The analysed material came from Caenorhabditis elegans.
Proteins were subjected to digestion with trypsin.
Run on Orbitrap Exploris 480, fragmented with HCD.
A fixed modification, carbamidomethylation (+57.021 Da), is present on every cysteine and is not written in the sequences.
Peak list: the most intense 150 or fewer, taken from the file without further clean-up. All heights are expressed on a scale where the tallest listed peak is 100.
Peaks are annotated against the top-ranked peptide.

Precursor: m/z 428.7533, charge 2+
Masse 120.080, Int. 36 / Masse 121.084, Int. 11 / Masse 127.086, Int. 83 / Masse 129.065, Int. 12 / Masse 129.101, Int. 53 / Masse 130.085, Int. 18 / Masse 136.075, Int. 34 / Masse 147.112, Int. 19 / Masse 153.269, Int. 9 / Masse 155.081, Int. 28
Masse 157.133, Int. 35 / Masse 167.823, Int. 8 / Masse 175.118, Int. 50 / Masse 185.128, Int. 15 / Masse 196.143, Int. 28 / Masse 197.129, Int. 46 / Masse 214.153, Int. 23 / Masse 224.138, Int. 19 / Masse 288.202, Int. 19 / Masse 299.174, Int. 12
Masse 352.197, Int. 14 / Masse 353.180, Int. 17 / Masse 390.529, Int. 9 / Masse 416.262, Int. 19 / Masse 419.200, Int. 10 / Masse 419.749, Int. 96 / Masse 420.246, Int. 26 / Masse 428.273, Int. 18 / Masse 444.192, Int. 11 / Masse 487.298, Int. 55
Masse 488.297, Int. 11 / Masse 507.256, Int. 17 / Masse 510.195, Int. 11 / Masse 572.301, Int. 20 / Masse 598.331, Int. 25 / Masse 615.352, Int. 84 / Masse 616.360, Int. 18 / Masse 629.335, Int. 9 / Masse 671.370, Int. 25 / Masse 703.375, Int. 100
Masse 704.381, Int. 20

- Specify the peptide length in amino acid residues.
  Its length is 7 residues.

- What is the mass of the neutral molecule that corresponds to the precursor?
  855.492 Da, found by subtracting 1.00728 from the m/z and multiplying the difference by 2.

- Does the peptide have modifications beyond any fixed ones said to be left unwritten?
  None.

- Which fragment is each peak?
  y1 175.118, y2 288.202, y3 416.262, y4 487.298, y5 615.352, y5-NH3 598.331, b2-H2O 224.138, b3-H2O 352.197, b3-NH3 353.180, a2 214.153, parent-H2O 2+ 419.749, parent-H2O 2+ isotope 420.246, y4 isotope 488.297, y5 isotope 616.360

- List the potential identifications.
  QLQAQLR (98%)